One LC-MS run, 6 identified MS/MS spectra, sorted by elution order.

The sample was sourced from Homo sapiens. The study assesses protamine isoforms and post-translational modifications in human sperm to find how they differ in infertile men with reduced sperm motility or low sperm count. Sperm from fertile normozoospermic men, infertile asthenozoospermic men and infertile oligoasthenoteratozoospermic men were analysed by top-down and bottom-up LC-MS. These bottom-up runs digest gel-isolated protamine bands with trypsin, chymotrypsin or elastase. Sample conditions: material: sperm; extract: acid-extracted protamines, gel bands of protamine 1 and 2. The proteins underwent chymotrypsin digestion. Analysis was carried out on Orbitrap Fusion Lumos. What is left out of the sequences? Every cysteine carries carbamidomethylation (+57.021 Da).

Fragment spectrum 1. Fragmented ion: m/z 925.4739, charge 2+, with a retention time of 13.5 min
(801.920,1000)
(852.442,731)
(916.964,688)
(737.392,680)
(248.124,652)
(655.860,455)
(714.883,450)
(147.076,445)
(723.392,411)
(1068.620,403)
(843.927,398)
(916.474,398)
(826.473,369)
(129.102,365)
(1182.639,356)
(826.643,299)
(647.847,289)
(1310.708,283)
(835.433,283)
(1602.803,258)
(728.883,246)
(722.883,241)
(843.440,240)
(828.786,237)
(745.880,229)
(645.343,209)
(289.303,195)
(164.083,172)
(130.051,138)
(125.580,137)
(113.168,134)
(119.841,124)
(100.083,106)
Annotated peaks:
  147.076 y1
  248.124 y2
  826.473 b7
  1068.620 b9
  1182.639 b10
  1310.708 b11
  655.860 b11 2+
  737.392 b12 2+
  1602.803 b13
  801.920 b13 2+
  852.442 b14 2+
  130.051 y1-NH3
  728.883 b12-NH3 2+
  843.440 b14-H2O 2+
  843.927 b14-NH3 2+
  916.474 precursor-H2O 2+
  916.964 precursor-NH3 2+
Putative peptide: IAKNRKDIENQYETQ (0.99)
Mass error: +0.1 ppm
Matched intensity: 67%
Cleavages seen: 7 of 14
Source protein: Keratin, type I cytoskeletal 9 (KRT9, P35527)
Protein positions: 334-348
Order not fixed by the main ion series: I1-D7, I8-E9

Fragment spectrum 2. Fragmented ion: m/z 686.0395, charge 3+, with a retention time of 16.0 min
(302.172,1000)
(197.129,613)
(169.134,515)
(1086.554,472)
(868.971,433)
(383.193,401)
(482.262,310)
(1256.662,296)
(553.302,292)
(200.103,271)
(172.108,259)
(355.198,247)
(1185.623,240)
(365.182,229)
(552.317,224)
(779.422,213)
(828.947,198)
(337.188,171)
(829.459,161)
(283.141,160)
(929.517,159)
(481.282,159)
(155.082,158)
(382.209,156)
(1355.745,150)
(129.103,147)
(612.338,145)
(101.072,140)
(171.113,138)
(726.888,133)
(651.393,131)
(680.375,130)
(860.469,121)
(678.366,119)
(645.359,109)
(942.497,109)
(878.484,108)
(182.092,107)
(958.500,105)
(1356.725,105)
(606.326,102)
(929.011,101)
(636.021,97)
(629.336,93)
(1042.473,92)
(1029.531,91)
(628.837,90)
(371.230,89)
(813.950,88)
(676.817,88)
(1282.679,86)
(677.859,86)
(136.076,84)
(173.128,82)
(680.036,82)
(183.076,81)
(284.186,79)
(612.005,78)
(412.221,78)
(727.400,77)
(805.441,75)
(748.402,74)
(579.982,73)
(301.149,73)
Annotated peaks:
  302.172 y3
  779.422 y17 2+
  828.947 y18 2+
  878.484 y19 2+
  929.011 y20 2+
  200.103 b2
  301.149 b3
  813.950 b18 2+
  412.221 y4-H2O
  182.092 b2-H2O
  183.076 b2-NH3
  283.141 b3-H2O
  382.209 b4-H2O
  383.193 b4-NH3
  481.282 b5-H2O
  482.262 b5-NH3
  552.317 b6-H2O
  553.302 b6-NH3
  651.393 b7-H2O
  748.402 b17-H2O 2+
  805.441 b18-NH3 2+
  868.971 b19-H2O 2+
  101.072 a1
  172.108 a2
  680.036 precursor-H2O 3+
  680.375 precursor-NH3 3+
  169.134 internal PV-CO
  171.113 internal VA
  197.129 internal PV
  371.230 internal ATVV
  929.517 y20 2+ isotope
Putative peptide: QATVVAVGSGSKGKGGEIQPVS (0.90)
Mass error: +0.3 ppm
Matched intensity: 60%
Cleavages seen: 6 of 21
Source protein: 10 kDa heat shock protein, mitochondrial (HSPE1, P61604)
Protein positions: 43-64
Order not fixed by the main ion series: Q1-A2, A6-I18, P20-S22

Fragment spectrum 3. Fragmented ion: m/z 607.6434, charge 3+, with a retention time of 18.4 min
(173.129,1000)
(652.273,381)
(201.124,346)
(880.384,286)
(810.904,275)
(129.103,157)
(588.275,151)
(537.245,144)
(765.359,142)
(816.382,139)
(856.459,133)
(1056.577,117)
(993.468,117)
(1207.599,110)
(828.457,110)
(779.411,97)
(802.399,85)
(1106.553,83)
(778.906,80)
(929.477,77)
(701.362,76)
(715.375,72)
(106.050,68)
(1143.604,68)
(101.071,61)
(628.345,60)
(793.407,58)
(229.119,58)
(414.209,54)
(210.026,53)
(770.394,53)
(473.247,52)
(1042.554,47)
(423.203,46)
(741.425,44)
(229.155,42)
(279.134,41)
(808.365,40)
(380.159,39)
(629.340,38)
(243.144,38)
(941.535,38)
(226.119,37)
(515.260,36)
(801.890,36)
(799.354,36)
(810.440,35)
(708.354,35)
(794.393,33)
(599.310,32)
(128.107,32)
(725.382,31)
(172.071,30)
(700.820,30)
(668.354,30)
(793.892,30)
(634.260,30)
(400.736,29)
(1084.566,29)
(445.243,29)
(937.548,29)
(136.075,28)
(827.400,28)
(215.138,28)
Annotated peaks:
  423.203 y3
  537.245 y4
  652.273 y5
  765.359 y6
  880.384 y7
  993.468 y8
  1106.553 y9
  1207.599 y10
  668.354 y11 2+
  810.904 y14 2+
  201.124 b2
  715.375 b7
  828.457 b8
  941.535 b9
  1056.577 b10
  473.247 y4-CH4SO
  588.275 y5-CH4SO
  634.260 y5-H2O
  701.362 y6-CH4SO
  816.382 y7-CH4SO
  1042.554 y9-CH4SO
  1143.604 y10-CH4SO
  778.906 y14-CH4SO 2+
  802.399 y14-NH3 2+
  173.129 a2
  172.071 internal GN
  215.138 internal TL
  229.119 internal LD
  243.144 internal NK
  414.209 internal GNNK
  779.411 y14-CH4SO 2+ isotope
Putative peptide: TVGNNKTLLDIDNTRM[Oxidation] (0.99)
Mass error: -0.8 ppm
Matched intensity: 74%
Cleavages seen: 10 of 15
Source protein: Keratin, type I cytoskeletal 9 (KRT9, P35527)
Protein positions: 219-234
Order not fixed by the main ion series: T1-V2, G3-N5, T14-M16

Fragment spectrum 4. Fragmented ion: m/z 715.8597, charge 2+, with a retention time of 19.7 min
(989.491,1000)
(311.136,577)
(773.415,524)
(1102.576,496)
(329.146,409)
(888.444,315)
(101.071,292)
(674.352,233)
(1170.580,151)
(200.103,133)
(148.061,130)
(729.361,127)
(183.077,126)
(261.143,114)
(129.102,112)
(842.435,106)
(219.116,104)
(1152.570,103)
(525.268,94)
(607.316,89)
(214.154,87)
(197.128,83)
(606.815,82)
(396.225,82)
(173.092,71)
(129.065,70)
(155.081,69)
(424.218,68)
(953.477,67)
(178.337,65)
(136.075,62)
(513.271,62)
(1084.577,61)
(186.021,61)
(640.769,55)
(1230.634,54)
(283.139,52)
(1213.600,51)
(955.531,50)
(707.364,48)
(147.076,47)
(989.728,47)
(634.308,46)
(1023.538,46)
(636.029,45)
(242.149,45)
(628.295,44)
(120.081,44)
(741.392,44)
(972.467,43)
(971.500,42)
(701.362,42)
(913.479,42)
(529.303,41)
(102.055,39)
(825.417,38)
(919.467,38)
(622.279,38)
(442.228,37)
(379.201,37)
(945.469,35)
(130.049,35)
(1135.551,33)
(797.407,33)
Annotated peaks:
  148.061 y1
  261.143 y2
  674.352 y5
  773.415 y6
  888.444 y7
  989.491 y8
  1102.576 y9
  1230.634 y10
  329.146 b3
  442.228 b4
  913.479 b8
  1170.580 b10
  130.049 y1-H2O
  972.467 y8-NH3
  1213.600 y10-NH3
  606.815 y10-H2O 2+
  183.077 b2-H2O
  311.136 b3-H2O
  424.218 b4-H2O
  525.268 b5-H2O
  1152.570 b10-H2O
  102.055 a1
  173.092 a2
  200.103 internal AQ
  214.154 internal QI-CO
  242.149 internal QI
  101.071 imm Q
  607.316 y10-H2O 2+ isotope
Putative peptide: EAQITDVRQEIE (0.99)
Mass error: -0.0 ppm
Matched intensity: 72%
Cleavages seen: 9 of 11
Source protein: Keratin, type I cytoskeletal 9 (KRT9, P35527)
Protein positions: 420-431
Order not fixed by the main ion series: E1-A2, Q9-E10

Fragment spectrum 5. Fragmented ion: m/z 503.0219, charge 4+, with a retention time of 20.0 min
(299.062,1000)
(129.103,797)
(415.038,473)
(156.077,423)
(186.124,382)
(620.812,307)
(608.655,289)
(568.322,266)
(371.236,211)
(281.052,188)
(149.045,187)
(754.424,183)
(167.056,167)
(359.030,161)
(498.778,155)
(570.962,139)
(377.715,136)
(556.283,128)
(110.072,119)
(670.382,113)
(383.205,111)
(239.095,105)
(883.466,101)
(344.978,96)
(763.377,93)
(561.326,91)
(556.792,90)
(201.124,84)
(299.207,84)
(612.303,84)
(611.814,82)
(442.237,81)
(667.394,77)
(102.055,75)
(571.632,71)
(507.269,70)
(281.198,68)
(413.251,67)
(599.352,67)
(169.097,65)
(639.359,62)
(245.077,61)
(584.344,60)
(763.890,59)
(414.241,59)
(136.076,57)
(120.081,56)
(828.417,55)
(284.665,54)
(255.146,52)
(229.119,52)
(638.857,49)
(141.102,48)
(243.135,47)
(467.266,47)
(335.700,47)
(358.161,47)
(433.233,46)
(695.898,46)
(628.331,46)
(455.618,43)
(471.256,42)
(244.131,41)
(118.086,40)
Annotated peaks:
  156.077 y1
  255.146 y2
  383.205 y4
  568.322 y6
  284.665 y6 2+
  667.394 y7
  754.424 y8
  377.715 y8 2+
  883.466 y9
  442.237 y9 2+
  498.778 y10 2+
  620.812 y12 2+
  763.377 y15 2+
  570.962 y17 3+
  608.655 y18 3+
  186.124 b2
  299.207 b3
  599.352 b6
  335.700 b7 2+
  507.269 b10 2+
  628.331 b12 2+
  433.233 y9-H2O 2+
  611.814 y12-H2O 2+
  612.303 y12-NH3 2+
  169.097 b2-NH3
  281.198 b3-H2O
  141.102 b3-H2O 2+
  201.124 internal VE-CO
  229.119 internal VE
  243.135 internal LE
  244.131 internal KD
  245.077 internal ED
  358.161 internal EDL
  102.055 imm E
  110.072 imm H
Putative peptide: GKLGKDAVEDLESVGKGAVH (0.99)
Mass error: -0.2 ppm
Matched intensity: 47%
Cleavages seen: 14 of 19
Source protein: Dermcidin (DCD, P81605)
Protein positions: 81-100
Order not fixed by the main ion series: G1-K2, G4-K5, E9-D10, G15-K16, G17-A18

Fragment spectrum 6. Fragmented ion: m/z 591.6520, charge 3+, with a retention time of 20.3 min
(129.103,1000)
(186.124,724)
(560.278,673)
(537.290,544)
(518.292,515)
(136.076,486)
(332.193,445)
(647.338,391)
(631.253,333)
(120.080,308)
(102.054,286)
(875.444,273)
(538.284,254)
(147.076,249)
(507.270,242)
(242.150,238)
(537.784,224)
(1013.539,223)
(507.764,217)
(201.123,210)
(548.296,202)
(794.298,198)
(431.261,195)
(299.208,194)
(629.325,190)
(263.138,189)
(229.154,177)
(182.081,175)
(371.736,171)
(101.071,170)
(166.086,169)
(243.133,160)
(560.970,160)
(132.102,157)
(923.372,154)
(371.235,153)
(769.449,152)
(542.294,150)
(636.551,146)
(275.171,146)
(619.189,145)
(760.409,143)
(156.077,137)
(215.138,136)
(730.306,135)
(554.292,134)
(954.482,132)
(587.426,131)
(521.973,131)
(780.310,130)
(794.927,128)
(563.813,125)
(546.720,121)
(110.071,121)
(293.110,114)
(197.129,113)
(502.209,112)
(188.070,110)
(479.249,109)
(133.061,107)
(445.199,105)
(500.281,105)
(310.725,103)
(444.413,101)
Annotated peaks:
  147.076 y2
  275.171 y3
  332.193 y4
  431.261 y5
  518.292 y6
  647.338 y7
  760.409 y8
  875.444 y9
  186.124 b2
  299.208 b3
  769.449 b8
  1013.539 b10
  507.270 b10 2+
  563.813 b11 2+
  500.281 y6-H2O
  629.325 y7-H2O
  102.054 imm E
Putative peptide: GKLGKDAVEDLESVGKGA (0.99)
Mass error: +1.5 ppm
Matched intensity: 32%
Cleavages seen: 11 of 17
Source protein: Dermcidin (DCD, P81605)
Protein positions: 81-98
Order not fixed by the main ion series: G1-K2, G4-V8, G17-A18